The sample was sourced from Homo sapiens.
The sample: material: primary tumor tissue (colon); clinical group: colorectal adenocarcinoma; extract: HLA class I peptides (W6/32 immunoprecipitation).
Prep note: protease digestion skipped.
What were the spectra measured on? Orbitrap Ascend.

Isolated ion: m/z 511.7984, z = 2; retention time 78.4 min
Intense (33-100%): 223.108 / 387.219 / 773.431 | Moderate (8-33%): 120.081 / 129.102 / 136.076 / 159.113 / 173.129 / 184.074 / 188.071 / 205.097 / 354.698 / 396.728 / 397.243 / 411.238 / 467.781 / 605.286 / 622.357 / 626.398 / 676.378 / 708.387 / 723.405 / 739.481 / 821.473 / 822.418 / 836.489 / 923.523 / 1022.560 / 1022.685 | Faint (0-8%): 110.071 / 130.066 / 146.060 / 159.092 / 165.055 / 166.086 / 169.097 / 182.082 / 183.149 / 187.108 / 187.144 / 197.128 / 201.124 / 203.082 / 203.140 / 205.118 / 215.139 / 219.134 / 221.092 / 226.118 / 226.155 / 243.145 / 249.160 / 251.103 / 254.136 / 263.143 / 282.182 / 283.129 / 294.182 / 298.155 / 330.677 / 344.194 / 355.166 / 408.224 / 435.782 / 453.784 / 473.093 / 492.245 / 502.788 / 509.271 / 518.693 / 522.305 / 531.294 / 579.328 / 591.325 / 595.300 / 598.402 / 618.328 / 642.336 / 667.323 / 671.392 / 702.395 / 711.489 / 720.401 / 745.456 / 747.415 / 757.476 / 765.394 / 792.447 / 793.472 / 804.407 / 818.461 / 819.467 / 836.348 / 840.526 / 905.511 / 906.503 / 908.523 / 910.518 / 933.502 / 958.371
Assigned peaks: 166.086: y1 +F | 294.182: y2 +K | 408.224: y3 +N | 509.271: y4 +T | 622.357: y5 +L | 723.405: y6 +T | 836.489: y7 +L | 923.523: y8 +S | 187.108: b2 +VS | 492.245: y4-NH3 | 819.467: y7-NH3 | 905.511: y8-H2O | 906.503: y8-NH3 | 169.097: b2-H2O | 282.182: b3-H2O | 159.113: a2 | 502.788: prec-H2O++ | 120.081: F immonium
First choice: VSLTLTNKF
Estimated confidence: 0.99
PTMs: none; Monoisotopic mass: 1021.5808 Da; Precursor mass error: +1.4 ppm; Observed mass: 1021.582 Da; Order taken from the database: none